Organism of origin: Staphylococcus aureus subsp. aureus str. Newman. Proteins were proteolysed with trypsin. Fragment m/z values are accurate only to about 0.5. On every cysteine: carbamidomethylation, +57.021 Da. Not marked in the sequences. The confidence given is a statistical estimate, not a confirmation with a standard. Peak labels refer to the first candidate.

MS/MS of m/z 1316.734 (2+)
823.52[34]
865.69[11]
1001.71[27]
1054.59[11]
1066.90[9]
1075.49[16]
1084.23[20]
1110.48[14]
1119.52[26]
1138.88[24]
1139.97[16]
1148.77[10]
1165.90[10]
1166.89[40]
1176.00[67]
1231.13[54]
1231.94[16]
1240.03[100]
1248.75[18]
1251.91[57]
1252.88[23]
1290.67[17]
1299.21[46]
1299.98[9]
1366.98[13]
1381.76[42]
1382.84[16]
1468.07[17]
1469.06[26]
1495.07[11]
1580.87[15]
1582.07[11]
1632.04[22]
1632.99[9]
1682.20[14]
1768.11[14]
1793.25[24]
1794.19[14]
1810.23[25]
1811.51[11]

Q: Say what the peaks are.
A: y7 865.69, y8 +K[Label:13C(6)15N(2)] 1001.71, y9 +H 1138.88, y10 +L 1251.91, y11 +D 1366.98, y12 +T 1468.07, y13 +L 1580.87, y14 +T 1682.20, y15 +Q 1810.23, y18++ +ELD 1084.23, b7 823.52, b10 +QTL 1165.90, b12 +TD 1381.76, b13 +L 1495.07, b14 +H 1632.04, b15 +K[Label:13C(6)15N(2)] 1768.11, b19++ 1119.52, b20++ +L 1176.00, b21++ +Q 1240.03, b11-H2O 1248.75, b10-NH3 or y19++ 1148.77, y9 iso1 1139.97, y10 iso1 1252.88, b12 iso1 1382.84, y13 iso1 1582.07, b14 iso1 1632.99

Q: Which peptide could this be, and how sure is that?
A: ISK[Label:13C(6)15N(2)]EELDQTLTDLHK[Label:13C(6)15N(2)]ENLLLQK[Label:13C(6)15N(2)]
Probability correct: 99%

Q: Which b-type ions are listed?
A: b7, b10, b12, b13, b14, b15, b19, b20 and b21.